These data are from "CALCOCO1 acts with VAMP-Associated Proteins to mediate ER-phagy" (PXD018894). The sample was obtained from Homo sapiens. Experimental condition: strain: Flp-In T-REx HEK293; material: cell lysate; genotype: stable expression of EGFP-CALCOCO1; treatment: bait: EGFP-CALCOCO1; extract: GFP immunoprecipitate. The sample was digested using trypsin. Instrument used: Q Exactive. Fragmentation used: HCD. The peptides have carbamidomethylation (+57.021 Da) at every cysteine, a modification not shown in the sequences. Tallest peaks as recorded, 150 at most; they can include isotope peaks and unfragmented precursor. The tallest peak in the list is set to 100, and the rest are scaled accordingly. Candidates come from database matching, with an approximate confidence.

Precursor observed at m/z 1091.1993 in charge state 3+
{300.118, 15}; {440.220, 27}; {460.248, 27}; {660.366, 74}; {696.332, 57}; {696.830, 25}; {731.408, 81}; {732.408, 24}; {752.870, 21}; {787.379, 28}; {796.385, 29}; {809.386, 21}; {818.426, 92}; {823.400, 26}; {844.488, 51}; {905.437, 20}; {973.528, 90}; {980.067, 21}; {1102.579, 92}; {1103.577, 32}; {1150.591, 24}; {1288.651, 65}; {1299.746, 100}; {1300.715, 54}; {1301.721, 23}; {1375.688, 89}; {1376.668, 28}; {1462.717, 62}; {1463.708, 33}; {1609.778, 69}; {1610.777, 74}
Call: ETSSALTHAGAHLDLSAFSSWEELASLGLDR (0.90)
Formula: C142H219N39O50 | Monoisotopic mass: 3270.5793 Da | Error: -1.0 ppm | Cleavages seen: 13 of 30 | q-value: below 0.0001 | Protein match: Splicing factor 3A subunit 3 (SF3A3, Q12874) | Order taken from the database: E1-D14, S26-L27, G28-R31
Fragment ions: 460.248 y4+, 660.366 y6+, 731.408 y7+, 844.488 y8+, 973.528 y9+, 1102.579 y10+, 1288.651 y11+, 1375.688 y12+, 1462.717 y13+, 1609.778 y14+, 696.332 b14++, 752.870 b15++, 796.385 b16++, 905.437 b18++, 300.118 b3-H2O+, 809.386 b8-H2O+, 787.379 b16-H2O++, 696.830 b14++ isotope, 732.408 y7+ isotope, 1103.577 y10+ isotope, 1463.708 y13+ isotope, 1610.777 y14+ isotope